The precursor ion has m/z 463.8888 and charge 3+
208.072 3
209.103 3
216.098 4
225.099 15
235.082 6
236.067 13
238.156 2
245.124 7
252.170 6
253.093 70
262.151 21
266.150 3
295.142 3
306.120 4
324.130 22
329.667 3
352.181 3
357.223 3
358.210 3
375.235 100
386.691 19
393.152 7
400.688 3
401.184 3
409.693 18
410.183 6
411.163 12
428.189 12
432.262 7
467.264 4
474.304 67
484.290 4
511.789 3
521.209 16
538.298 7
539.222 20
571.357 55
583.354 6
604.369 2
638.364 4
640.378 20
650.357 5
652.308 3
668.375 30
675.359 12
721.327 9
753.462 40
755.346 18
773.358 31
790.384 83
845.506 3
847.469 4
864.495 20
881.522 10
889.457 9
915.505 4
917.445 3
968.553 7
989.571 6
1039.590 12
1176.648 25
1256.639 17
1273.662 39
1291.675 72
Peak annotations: y2 at 262.151, y3 at 375.235, y4 at 474.304, y5 at 571.357, b2 at 253.093, b3 at 324.130, b4 at 411.163, b5 at 539.222, b6 at 652.308, y2-17 at 245.124, y3-18 at 357.223, y3-17 at 358.210, y6-98 at 640.378, y7-98 at 753.462, y8-98 at 881.522, y9-98 at 968.553, y10-98 at 1039.590, y11-98 at 1176.648, b2-18 at 235.082, b3-18 at 306.120, b4-18 at 393.152, b5-18 at 521.209, b7-98 at 721.327, b8-98^2 at 409.693, b9-98 at 917.445, a2 at 225.099, int. HA at 209.103, int. SQ at 216.098
Rank 1: DHASQLS[+79.9663]PVLSR
Confidence: firm
Modified residues: phosphorylation on S7
Error: -0.3 ppm
Share of listed intensity explained: 55%
From protein: Zinc finger CCCH domain-containing protein 3 (ZC3H3, Q8IXZ2)
Measured neutral mass: 1388.645 Da

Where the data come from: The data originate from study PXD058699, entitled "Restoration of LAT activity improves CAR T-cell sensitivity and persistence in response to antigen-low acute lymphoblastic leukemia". The origin of the sample is Homo sapiens. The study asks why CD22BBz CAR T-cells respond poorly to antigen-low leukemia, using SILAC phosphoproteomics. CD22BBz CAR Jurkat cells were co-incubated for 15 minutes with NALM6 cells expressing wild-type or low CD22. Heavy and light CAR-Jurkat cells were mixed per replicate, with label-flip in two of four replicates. Proteins were digested with trypsin. The measurements were made on Q Exactive HF-X. Fragment m/z values are singly charged equivalents where a charge could be assigned, and as recorded otherwise.